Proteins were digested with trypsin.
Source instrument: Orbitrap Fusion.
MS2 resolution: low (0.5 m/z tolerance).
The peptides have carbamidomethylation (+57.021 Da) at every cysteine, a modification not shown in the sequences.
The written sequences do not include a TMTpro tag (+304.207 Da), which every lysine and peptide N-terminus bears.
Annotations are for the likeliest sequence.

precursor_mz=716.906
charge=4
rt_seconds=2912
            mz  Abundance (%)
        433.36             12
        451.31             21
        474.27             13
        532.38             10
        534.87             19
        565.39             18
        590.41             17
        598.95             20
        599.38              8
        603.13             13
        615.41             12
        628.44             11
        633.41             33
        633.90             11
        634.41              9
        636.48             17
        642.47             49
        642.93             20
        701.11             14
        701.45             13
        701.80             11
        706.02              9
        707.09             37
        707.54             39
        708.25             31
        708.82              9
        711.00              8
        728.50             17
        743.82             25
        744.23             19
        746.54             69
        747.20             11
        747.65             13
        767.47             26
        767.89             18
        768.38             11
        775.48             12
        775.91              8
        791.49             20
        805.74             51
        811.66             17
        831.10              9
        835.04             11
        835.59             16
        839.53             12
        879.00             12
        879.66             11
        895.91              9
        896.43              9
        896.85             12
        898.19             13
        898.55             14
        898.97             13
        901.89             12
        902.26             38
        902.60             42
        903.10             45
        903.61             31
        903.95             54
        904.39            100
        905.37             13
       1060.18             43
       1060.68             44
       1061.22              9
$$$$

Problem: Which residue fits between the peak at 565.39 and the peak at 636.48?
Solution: With a residue mass of 71.04, alanine (A) matches the gap of 71.09.

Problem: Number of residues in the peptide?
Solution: Residues: 17.

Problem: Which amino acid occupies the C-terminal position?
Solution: K, that is, lysine.

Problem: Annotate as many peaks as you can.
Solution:
433.36: b(1) or y(1)-H2O
451.31: y(1)
532.38: b(2)
565.39: y(2)
615.41: b(3)-H2O
633.41: b(3)
636.48: y(3)
642.47: y(6)++
707.09: y(13)+++
728.50: b(4)-H2O
746.54: b(4)
775.48: y(8)++
791.49: b(11)++
835.04: b(12)++
839.53: y(9)++
904.39: y(10)++
1060.18: y(13)++

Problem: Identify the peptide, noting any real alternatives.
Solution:
* QVTIPSQEQEHSQKANK (prob. 0.99)

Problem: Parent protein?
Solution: Semenogelin II (A0A5F8AN13), residues 383 to 399.

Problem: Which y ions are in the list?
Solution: y1, y2, y3, y6, y8, y9, y10 and y13.